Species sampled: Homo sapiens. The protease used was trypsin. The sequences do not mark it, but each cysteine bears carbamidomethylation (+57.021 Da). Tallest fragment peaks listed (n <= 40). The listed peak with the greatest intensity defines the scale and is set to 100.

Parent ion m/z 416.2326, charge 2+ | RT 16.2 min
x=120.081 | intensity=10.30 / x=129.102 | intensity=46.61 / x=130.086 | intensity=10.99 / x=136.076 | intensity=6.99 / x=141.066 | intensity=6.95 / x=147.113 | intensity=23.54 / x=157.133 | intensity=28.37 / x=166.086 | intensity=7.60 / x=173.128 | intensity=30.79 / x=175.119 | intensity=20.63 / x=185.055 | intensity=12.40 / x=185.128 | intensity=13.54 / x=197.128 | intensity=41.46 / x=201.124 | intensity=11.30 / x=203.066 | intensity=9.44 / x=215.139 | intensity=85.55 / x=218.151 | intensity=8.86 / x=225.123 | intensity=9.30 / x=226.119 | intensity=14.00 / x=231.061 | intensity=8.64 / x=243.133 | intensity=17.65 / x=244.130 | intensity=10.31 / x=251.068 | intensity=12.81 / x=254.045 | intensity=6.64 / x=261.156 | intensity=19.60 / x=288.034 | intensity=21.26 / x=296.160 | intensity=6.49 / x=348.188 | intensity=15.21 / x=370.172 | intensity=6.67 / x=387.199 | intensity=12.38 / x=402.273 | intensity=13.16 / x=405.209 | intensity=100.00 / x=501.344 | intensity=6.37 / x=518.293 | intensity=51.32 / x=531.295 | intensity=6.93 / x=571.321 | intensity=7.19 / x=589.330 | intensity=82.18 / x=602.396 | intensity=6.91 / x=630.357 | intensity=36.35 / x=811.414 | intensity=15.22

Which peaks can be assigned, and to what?
129.102 is y1-H2O, 130.086 is y1-NH3, 147.113 is y1, 157.133 is int(LA-CO), 185.128 is int(LA), 215.139 is a2, 225.123 is b2-H2O, 243.133 is b2, 244.130 is y2-NH3, 261.156 is y2, 296.160 is b3-H2O, 348.188 is y3, 387.199 is y4-H2O, 405.209 is y4, 518.293 is y5, 571.321 is y6-H2O, 589.330 is y6

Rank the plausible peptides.
- ELALGSNK (near certain)

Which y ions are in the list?
y1, y2, y3, y4, y5 and y6.

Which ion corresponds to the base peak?
m/z: 405.209 | Ion: y4 | Description: the last 4 residues (GSNK), charge 1+

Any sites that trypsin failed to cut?
No missed cleavages.